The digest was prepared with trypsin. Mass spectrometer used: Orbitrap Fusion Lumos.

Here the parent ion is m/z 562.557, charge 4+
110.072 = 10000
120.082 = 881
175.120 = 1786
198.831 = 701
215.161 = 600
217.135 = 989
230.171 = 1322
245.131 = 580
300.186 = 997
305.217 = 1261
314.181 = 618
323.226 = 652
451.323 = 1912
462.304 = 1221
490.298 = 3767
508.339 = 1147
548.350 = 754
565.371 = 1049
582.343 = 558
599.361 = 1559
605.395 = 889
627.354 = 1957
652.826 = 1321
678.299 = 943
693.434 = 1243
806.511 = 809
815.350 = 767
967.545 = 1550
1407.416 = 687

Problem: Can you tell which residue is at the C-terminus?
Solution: K, lysine.

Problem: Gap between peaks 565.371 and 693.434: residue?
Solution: The step is 128.063; glutamine (Q) has residue mass 128.059 and matches it.

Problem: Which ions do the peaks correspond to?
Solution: 451.323 -> y(1) +K[+304.2071]; 508.339 -> y(2) +G; 565.371 -> y(3) +G; 693.434 -> y(4) +Q; 806.511 -> y(5) +L; 490.298 -> b(2) +[+304.2071]-GQ; 627.354 -> b(3) +H; 314.181 -> b(3)++; 652.826 -> b(9)++; 548.350 -> y(3)-NH3; 462.304 -> a(2); 599.361 -> a(3); 217.135 -> int. PF-CO; 245.131 -> int. PF; 110.072 -> imm H; 120.082 -> imm F; 305.217 -> tag ion

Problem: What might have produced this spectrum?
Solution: [+304.2071]-GQHPFGNFDHLQGGK[+304.2071] (prob. 0.99)

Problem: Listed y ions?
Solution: y1, y2, y3, y4 and y5.